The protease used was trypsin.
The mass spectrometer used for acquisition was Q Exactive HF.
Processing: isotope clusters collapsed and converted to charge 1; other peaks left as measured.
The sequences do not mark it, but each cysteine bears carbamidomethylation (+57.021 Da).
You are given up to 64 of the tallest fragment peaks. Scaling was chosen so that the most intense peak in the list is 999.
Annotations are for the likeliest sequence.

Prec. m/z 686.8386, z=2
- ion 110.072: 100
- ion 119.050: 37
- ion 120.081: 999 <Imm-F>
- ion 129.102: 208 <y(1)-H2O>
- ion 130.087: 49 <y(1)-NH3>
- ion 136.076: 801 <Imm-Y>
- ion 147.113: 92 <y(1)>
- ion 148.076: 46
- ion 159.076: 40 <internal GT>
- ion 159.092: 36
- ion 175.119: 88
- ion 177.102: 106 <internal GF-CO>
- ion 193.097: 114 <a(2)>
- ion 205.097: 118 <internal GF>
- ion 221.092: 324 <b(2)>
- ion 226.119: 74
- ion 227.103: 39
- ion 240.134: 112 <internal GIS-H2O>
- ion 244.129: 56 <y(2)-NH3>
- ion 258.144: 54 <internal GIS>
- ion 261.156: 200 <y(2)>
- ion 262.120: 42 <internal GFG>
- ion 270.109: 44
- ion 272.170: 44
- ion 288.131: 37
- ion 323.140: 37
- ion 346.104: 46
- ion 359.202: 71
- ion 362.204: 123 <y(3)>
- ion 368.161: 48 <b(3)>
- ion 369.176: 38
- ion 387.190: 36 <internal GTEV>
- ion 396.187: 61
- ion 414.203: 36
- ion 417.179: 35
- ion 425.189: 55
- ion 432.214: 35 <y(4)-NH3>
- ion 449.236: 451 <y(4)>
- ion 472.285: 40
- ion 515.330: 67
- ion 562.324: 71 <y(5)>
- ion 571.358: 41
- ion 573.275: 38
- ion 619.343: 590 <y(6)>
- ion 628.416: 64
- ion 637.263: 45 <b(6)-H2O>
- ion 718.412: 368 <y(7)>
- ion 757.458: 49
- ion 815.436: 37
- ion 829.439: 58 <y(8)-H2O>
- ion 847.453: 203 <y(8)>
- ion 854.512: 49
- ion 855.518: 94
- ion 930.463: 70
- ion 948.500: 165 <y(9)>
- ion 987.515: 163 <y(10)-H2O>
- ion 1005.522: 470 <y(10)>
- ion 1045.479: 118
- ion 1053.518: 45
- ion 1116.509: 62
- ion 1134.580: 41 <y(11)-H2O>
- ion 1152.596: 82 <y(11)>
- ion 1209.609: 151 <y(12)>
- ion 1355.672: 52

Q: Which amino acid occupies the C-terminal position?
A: It is lysine (K).

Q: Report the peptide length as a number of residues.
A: The peptide has 13 residues.

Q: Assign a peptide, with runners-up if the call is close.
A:
1. YGFGTEVGISTNK (prob. 0.99)

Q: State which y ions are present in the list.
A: y1, y2, y3, y4, y5, y6, y7, y8, y9, y10, y11 and y12.

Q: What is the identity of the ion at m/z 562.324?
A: At m/z 562.324 the ion is y(5), which denotes the last 5 residues (ISTNK), charge 1+.

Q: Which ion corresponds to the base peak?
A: m/z 120.081 represents Imm-F, namely the immonium ion of phenylalanine.